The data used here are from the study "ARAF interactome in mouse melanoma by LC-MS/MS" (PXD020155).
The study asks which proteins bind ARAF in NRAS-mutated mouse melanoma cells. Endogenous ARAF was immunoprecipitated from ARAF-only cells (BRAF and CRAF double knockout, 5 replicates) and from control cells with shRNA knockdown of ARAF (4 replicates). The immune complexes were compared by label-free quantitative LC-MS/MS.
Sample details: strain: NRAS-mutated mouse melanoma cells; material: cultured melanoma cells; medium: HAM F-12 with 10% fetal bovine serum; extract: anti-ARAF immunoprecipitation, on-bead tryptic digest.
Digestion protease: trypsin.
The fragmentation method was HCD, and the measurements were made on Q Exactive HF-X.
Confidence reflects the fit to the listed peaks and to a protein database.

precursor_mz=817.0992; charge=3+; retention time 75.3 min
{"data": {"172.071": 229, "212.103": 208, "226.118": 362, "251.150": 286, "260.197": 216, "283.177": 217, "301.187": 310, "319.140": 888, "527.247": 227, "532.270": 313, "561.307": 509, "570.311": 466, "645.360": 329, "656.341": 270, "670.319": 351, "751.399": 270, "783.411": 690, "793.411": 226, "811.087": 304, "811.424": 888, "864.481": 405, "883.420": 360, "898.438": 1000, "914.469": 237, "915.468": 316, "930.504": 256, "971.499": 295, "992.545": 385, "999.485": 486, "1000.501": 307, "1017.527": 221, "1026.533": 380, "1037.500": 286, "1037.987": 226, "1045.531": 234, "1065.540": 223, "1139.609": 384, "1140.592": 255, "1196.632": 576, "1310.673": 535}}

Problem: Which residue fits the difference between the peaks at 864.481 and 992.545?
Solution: Observed difference: 128.064. Matching residue: glutamine (Q). Residue mass: 128.059.

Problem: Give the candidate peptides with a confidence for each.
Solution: DQARQALDKLNGFQLENFTLK
How sure: near certain

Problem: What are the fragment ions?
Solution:
mz,ion
172.071,internal NG
260.197,y2
319.140,internal NGF
561.307,b10-18^2+
570.311,b10^2+
670.319,b6
751.399,y6
783.411,b7
793.411,b14^2+
811.087,p-18^3+
811.424,p-17^3+
864.481,y7
898.438,b8
914.469,b16^2+
971.499,b17^2+
992.545,y8
1026.533,b9
1139.609,b10
1196.632,y10
1310.673,b12

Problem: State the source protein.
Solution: Insulin-like growth factor 2 mRNA-binding protein 3 (Igf2bp3, Q9CPN8), residues 130 to 150.